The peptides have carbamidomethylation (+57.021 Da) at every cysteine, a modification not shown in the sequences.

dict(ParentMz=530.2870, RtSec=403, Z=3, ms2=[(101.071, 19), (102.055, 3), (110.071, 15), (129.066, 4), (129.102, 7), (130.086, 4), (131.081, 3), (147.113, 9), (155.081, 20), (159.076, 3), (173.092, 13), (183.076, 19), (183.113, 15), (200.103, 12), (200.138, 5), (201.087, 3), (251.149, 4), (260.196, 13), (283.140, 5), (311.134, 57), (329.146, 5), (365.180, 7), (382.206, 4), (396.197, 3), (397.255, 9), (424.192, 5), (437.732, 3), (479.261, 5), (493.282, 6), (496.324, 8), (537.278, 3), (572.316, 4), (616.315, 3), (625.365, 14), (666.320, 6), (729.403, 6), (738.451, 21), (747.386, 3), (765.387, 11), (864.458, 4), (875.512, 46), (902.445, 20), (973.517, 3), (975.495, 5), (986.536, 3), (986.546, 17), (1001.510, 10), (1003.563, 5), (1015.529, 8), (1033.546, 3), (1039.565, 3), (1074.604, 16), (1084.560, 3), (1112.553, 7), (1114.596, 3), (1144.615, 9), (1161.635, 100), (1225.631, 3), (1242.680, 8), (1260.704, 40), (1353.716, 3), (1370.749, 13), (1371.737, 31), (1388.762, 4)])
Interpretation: EAQVSAQHLEVHLK (0.99)
Modified residues: none
Elemental formula: C69H113N21O22
Mass error: +1.4 ppm
Matched intensity: 75%
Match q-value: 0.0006
Measured neutral mass: 1587.839 Da
Order taken from the database: E1-A2
Assigned peaks:
y1 147.113
y2 260.196
y3 397.255
y4 496.324
y5 625.365
y6 738.451
y7 875.512
y8 1003.563
y9 1074.604
y10 1161.635
y11 1260.704
y12 1388.762
b2 201.087
b3 329.146
y1-H2O 129.102
y1-NH3 130.086
y8-NH3 986.546
y8-H2O 2+ 493.282
y10-NH3 1144.615
y10-H2O 2+ 572.316
y12-H2O 1370.749
y12-NH3 1371.737
b2-H2O 183.076
b3-H2O 311.134
a1 102.055
a2 173.092
SA-CO internal 131.081
SA internal 159.076
AQ internal 200.103
HL internal 251.149
SAQH internal 424.192
HLEV internal 479.261
immonium Q 101.071
immonium H 110.071

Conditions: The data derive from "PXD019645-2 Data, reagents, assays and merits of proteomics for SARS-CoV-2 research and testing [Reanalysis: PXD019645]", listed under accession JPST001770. Enzyme: trypsin. Instrument used: Orbitrap Fusion Lumos.